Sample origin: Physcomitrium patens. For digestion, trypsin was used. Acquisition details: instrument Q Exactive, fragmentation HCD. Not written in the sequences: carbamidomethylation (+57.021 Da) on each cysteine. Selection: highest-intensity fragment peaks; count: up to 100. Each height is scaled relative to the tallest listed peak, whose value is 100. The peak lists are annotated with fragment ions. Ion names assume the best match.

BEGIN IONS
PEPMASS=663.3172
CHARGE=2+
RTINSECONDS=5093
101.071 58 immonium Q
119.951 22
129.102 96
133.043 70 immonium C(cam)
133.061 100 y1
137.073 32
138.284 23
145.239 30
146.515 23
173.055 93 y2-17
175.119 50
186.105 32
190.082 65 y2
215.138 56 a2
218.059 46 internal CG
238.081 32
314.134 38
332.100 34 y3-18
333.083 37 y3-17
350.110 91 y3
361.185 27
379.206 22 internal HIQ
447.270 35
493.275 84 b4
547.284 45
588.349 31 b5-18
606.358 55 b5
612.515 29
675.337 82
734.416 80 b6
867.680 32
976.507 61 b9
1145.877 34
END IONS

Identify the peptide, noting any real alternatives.
EILHIQGGQCGN (99%)

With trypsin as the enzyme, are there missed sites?
There are none.

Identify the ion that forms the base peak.
m/z: 133.061 | Ion: y1 | Description: the last residue (N), charge 1+

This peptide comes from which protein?
Tubulin beta chain (LOC112282599, A0A2K1KKE2), residues 89 to 100 (shared; other genes: 8).